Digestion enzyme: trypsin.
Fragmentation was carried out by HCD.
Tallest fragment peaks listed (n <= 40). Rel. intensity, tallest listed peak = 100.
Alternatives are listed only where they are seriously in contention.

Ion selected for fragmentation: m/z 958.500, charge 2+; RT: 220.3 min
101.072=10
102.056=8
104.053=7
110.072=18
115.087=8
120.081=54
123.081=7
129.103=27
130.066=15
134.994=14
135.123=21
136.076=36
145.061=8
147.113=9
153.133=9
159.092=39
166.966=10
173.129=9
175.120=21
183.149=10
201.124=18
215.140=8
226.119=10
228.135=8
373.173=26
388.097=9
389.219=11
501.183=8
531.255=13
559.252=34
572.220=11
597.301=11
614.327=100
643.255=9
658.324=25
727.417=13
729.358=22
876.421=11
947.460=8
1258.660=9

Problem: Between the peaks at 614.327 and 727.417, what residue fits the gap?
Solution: Taking the difference yields 113.090, in agreement with leucine or isoleucine (L/I), residue mass 113.084.

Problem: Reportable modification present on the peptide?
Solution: Yes, the peptide is modified: carbamylation on the N-terminus.

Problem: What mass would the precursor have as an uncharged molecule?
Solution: (m/z − 1.00728) × 2 = 1914.985 Da.

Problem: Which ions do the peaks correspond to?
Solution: 147.113 [y1+ +K]; 389.219 [y3+ +NQ]; 614.327 [y5+ +PQ]; 727.417 [y6+ +I]; 145.061 [b1+ +[+43.0058]-T]; 373.173 [b3+ +ID]; 559.252 [b4+ +W]; 658.324 [b5+ +V]; 729.358 [b6+ +A]; 876.421 [b7+ +F]; 947.460 [b8+ +A]; 129.103 [y1-H2O+]; 597.301 [y5-NH3+]; 531.255 [a4+]; 226.119 [internal-PQ]; 101.072 [immonium Q]; 102.056 [immonium E]; 120.081 [immonium F]; 159.092 [immonium W]

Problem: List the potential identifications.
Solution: [+43.0058]-TIDWVAFAEIIPQNQK
ID confidence: 99%

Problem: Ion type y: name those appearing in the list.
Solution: y1, y3, y5 and y6.

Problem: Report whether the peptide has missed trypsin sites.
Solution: None were missed.

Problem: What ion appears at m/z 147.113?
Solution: mz=147.113; ion=y1+; description=the last residue (K), charge 1+

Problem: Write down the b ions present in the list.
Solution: b1, b3, b4, b5, b6, b7 and b8.